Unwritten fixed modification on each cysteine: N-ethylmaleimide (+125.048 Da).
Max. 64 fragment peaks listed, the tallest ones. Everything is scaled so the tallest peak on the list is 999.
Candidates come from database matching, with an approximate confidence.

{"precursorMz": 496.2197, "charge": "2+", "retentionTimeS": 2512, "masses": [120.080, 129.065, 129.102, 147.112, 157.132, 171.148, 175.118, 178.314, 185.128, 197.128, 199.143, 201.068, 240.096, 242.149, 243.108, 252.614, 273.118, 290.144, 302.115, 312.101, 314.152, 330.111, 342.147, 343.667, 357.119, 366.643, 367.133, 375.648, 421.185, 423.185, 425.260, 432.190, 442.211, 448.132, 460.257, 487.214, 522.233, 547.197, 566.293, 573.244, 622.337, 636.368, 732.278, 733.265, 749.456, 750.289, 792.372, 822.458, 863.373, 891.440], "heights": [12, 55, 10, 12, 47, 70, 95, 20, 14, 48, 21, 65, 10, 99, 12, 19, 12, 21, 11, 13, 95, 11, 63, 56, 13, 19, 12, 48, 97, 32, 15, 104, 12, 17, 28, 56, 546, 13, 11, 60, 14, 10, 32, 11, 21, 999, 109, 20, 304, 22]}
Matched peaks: 175.12 y1, 290.14 y2, 421.19 y3, 522.23 y4, 750.29 y5, 375.65 y5^2+, 863.37 y6, 432.19 y6^2+, 129.07 b2, 242.15 b3, 273.12 y2-NH3, 252.61 y4-H2O^2+, 732.28 y5-H2O, 733.27 y5-NH3, 366.64 y5-H2O^2+, 367.13 y5-NH3^2+, 423.19 y6-H2O^2+, 487.21 precursor-H2O^2+, 157.13 int AL-CO, 185.13 int AL, 302.12 int CT-CO, 312.10 int CT-H2O, 314.15 int LC-CO, 330.11 int CT, 342.15 int LC
Proposed sequence: GALCTMDR
Estimated probability: 99%
Lower-ranked matches: n/a
Chemical formula: C39H66N12O14S2; Precursor error: -1.5 ppm; Order not shown by the fragments: G1-A2

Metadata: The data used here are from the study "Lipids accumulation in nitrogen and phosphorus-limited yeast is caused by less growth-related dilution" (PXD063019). Species listed for the study: Yarrowia lipolytica and Rhodotorula toruloides. Recorded for this sample: strain: IFO0880; material: cells; method: label-free data-dependent acquisition, Orbitrap Fusion Lumos. Protease used: trypsin. Fragmentation method: HCD.